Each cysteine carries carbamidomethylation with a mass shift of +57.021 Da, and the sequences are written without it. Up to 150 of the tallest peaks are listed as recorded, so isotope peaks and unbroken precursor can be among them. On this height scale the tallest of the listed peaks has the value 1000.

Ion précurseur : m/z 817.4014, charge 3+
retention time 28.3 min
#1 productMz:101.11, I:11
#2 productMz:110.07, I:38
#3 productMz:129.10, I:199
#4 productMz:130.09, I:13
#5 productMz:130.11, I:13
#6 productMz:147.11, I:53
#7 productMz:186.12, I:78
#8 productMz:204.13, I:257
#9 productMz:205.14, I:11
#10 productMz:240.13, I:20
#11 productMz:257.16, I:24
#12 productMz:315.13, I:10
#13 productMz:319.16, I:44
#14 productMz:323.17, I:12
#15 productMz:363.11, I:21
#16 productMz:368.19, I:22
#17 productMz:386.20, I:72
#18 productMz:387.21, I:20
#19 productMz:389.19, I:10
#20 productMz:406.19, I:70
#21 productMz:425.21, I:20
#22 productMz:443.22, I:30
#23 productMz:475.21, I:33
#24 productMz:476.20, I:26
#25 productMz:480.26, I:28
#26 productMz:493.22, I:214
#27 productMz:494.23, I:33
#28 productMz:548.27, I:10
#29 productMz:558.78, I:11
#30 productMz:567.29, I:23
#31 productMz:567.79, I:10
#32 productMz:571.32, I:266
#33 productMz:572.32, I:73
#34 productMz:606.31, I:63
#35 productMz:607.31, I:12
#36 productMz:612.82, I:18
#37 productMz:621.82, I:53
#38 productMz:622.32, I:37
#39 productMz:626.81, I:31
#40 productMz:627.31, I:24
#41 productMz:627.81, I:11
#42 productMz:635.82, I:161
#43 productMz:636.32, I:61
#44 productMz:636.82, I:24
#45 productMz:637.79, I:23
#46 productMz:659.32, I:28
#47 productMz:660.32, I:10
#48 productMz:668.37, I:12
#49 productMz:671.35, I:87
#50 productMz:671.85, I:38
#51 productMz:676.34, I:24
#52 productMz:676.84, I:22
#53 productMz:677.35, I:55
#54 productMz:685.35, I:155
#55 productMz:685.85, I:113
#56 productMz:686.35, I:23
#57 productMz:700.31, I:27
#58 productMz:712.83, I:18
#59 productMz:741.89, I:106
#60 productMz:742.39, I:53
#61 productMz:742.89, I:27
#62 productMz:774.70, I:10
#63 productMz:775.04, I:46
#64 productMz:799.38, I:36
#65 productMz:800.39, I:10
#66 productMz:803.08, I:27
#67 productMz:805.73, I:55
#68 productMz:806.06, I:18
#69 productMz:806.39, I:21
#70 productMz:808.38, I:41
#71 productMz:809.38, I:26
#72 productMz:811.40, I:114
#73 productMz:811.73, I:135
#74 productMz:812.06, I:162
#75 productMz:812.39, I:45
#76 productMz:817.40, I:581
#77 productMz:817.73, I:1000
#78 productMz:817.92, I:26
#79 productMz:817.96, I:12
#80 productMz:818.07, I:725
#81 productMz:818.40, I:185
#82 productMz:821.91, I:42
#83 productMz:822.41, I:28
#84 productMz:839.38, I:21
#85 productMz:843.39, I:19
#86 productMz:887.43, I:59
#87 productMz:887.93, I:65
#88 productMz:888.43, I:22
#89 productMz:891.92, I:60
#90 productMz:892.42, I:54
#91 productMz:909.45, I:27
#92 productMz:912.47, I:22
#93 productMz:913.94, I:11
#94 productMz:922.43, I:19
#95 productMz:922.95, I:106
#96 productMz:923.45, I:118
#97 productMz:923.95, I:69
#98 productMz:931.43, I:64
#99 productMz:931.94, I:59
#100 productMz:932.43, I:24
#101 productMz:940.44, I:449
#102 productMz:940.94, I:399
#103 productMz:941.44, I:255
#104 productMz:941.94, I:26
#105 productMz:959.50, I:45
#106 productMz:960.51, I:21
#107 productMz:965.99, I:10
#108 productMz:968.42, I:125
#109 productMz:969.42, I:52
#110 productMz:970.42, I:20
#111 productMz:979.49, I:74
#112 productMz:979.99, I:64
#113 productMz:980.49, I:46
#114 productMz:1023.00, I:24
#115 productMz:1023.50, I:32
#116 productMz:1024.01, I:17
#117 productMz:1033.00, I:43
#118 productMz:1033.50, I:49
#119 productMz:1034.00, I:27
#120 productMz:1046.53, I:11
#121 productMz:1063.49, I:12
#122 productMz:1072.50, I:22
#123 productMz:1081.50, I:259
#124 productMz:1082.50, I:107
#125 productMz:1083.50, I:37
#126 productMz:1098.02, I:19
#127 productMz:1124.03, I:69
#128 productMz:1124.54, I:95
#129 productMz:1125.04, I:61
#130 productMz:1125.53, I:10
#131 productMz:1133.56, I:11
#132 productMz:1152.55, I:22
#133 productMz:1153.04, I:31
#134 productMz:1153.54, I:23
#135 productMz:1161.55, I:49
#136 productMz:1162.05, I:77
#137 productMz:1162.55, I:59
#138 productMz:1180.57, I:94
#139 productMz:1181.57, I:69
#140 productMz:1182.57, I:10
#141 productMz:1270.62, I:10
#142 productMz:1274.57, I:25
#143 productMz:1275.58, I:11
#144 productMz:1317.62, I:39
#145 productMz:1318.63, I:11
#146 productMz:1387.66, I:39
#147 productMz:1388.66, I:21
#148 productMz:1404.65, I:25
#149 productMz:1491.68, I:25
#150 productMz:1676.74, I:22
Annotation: 147.11 = y1 +K; 204.13 = y2 +G; 319.16 = y3 +D; 406.19 = y4 +S; 493.22 = y5 +S; 606.31 = y6 +I; 677.35 = y7 +A; 808.38 = y8 +M; 968.42 = y9 +C; 1081.50 = y10 +L; 1180.57 = y11 +V; 1317.62 = y12 +H; 659.32 = y12++; 1404.65 = y13 +S; 1491.68 = y14 +S; 843.39 = y16++ +GH; 891.92 = y17++ +P; 940.44 = y18++ +P; 1033.00 = y20++ +GK; 1161.55 = y23++ +GAE; 774.70 = y23+++; 186.12 = b2 +KG; 257.16 = b3 +A; 386.20 = b4 +E; 443.22 = b5 +G; 571.32 = b6 +K; 668.37 = b7 +P; 959.50 = b10 +PGH; 480.26 = b10++; 1046.53 = b11 +S; 1133.56 = b12 +S; 567.29 = b12++; 1270.62 = b13 +H; 635.82 = b13++; 685.35 = b14++ +V; 741.89 = b15++ +L; 821.91 = b16++ +C; 887.43 = b17++ +M; 922.95 = b18++ +A; 979.49 = b19++ +I; 1023.00 = b20++ +S; 1124.03 = b22++ +SD; 1152.55 = b23++ +G; 129.10 = y1-H2O; 130.09 = y1-NH3; 475.21 = y5-H2O; 476.20 = y5-NH3; 1063.49 = y10-H2O; 931.43 = y18-H2O++; 240.13 = b3-NH3; 368.19 = b4-H2O; 425.21 = b5-H2O; 626.81 = b13-H2O++; 676.34 = b14-H2O++; 913.94 = b18-H2O++; 101.11 = a1; 811.40 = parent-H2O+++; 817.40 = parent+++; 315.13 = int(GAEG); 363.11 = int(CMA); 389.19 = int(PPGH); 110.07 = imm H; 130.11 = y1-H2O M+1; 205.14 = y2 M+1; 387.21 = b4 M+1; 494.23 = y5 M+1; 567.79 = b12++ M+1; 572.32 = b6 M+1; 607.31 = y6 M+1; 627.31 = b13-H2O++ M+1; 627.81 = b13-H2O++ M+2; 636.32 = b13++ M+1; 636.82 = b13++ M+2; 676.84 = b14-H2O++ M+1; 685.85 = b14++ M+1; 686.35 = b14++ M+2; 742.39 = b15++ M+1; 742.89 = b15++ M+2; 809.38 = y8 M+1; 811.73 = parent-H2O+++ M+1; 812.06 = parent-H2O+++ M+2; 812.39 = parent-H2O+++ M+3; 817.73 = parent+++ M+1; 818.07 = parent+++ M+2; 818.40 = parent+++ M+3; 822.41 = b16++ M+1; 887.93 = b17++ M+1; 888.43 = b17++ M+2; 892.42 = y17++ M+1; 923.45 = b18++ M+1; 923.95 = b18++ M+2; 931.94 = y18-H2O++ M+1; 932.43 = y18-H2O++ M+2; 940.94 = y18++ M+1; 941.44 = y18++ M+2; 941.94 = y18++ M+3; 960.51 = b10 M+1; 969.42 = y9 M+1; 970.42 = y9 M+2; 979.99 = b19++ M+1; 980.49 = b19++ M+2; 1023.50 = b20++ M+1; 1024.01 = b20++ M+2; 1033.50 = y20++ M+1; 1034.00 = y20++ M+2; 1082.50 = y10 M+1; 1083.50 = y10 M+2; 1124.54 = b22++ M+1; 1125.04 = b22++ M+2; 1125.53 = b22++ M+3; 1153.04 = b23++ M+1; 1153.54 = b23++ M+2; 1162.05 = y23++ M+1; 1162.55 = y23++ M+2; 1181.57 = y11 M+1; 1182.57 = y11 M+2; 1318.63 = y12 M+1
Hits:
- KGAEGKPPGHSSHVLCMAISSDGK	firm
Modified residues: only the fixed ones | Elemental formula: C102H168N32O34S2 | Error: -0.8 ppm | Explained intensity: 92% | Bonds covered: 22 of 23 | Taxon: Homo sapiens

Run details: Organism: Homo sapiens. Experimental condition: strain: HEK293; material: cells; method: SILAC labelling; fraction: 13. Proteolytic enzyme: trypsin. Fragmentation was carried out by HCD.